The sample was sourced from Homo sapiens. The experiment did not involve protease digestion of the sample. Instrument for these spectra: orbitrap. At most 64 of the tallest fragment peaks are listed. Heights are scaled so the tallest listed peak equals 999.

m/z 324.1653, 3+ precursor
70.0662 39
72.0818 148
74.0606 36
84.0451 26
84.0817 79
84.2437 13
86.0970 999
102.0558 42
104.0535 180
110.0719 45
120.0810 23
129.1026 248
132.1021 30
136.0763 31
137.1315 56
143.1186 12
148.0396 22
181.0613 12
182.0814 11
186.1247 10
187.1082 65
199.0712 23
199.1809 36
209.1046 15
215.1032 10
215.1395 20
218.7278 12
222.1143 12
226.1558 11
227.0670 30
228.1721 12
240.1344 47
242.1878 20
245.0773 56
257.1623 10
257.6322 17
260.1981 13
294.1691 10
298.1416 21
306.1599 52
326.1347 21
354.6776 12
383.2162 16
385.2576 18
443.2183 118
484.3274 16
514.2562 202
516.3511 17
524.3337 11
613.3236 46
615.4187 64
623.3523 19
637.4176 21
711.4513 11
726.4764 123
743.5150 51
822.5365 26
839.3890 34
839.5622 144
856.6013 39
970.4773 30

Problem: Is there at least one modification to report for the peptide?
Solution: Modifications to report: none.

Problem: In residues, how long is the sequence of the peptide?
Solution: 8 residues long.

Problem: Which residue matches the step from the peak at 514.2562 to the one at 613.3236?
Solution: Spacing 99.0674 -> valine (V), residue mass 99.0684.

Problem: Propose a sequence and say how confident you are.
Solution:
1. IEDVAHRM	probable

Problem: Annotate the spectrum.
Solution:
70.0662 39 n/a
72.0818 148 V immonium
74.0606 36 n/a
84.0451 26 E-H2O immonium
84.0817 79 n/a
84.2437 13 n/a
86.0970 999 L/I immonium
102.0558 42 E immonium
104.0535 180 M immonium
110.0719 45 H immonium
120.0810 23 n/a
129.1026 248 n/a
132.1021 30 n/a
136.0763 31 n/a
137.1315 56 n/a
143.1186 12 n/a
148.0396 22 n/a
181.0613 12 n/a
182.0814 11 n/a
186.1247 10 n/a
187.1082 65 int(DV-CO)
199.0712 23 n/a
199.1809 36 n/a
209.1046 15 int(AH)
215.1032 10 int(DV)
215.1395 20 a2
218.7278 12 n/a
222.1143 12 y3^2+
226.1558 11 n/a
227.0670 30 int(ED-H2O)
228.1721 12 n/a
240.1344 47 n/a
242.1878 20 n/a
245.0773 56 int(ED)
257.1623 10 n/a
257.6322 17 y4^2+
260.1981 13 n/a
294.1691 10 int(HR)
298.1416 21 n/a
306.1599 52 y2
326.1347 21 n/a
354.6776 12 n/a
383.2162 16 n/a
385.2576 18 n/a
443.2183 118 y3
484.3274 16 n/a
514.2562 202 y4
516.3511 17 n/a
524.3337 11 n/a
613.3236 46 y5
615.4187 64 n/a
623.3523 19 n/a
637.4176 21 n/a
711.4513 11 n/a
726.4764 123 n/a
743.5150 51 n/a
822.5365 26 n/a
839.3890 34 y7-H2O
839.5622 144 n/a
856.6013 39 n/a
970.4773 30 precursor

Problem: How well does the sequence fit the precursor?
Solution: The theoretical m/z is 324.1640, which gives an error of +4.0 ppm.

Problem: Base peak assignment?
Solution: mz=86.0970; ion=L/I immonium; description=the immonium ion of leucine or isoleucine

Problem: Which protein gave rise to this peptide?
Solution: tRNA N6-adenosine threonylcarbamoyltransferase (OSGEP, Q9NPF4), residues 211 to 218.